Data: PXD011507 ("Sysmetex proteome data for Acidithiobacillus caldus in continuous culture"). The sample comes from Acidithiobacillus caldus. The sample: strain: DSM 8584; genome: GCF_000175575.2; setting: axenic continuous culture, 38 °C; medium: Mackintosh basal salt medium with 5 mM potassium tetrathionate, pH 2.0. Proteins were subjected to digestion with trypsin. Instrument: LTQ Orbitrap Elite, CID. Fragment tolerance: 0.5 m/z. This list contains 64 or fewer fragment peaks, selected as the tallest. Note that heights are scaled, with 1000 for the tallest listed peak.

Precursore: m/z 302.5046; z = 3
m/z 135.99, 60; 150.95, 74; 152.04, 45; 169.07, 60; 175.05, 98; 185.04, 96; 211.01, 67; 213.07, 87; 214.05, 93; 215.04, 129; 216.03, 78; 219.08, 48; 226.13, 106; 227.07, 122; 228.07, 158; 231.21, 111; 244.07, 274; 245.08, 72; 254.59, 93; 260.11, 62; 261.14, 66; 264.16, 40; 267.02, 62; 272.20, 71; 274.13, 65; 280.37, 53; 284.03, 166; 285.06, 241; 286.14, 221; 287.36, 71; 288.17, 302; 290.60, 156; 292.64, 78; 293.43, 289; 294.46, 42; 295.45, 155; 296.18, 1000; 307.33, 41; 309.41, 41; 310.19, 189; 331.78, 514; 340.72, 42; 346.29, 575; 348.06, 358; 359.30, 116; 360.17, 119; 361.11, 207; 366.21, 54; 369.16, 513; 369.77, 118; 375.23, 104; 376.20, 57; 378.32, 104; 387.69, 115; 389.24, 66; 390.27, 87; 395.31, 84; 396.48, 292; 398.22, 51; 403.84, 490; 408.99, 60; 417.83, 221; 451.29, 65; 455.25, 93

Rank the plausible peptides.
SRPGGYLR (0.99)

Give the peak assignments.
135.99 [imm(Y)], 175.05 [y1], 226.13 [b2-H2O or y3++], 228.07 [b5++], 244.07 [b2], 254.59 [y4++], 288.17 [y2], 331.78 [y6++], 398.22 [b4], 451.29 [y3], 455.25 [b5]

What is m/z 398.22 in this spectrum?
m/z 398.22: b4, the first 4 residues (SRPG), charge 1+.

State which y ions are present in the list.
y1, y2, y3, y4 and y6.

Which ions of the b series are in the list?
b2, b4 and b5.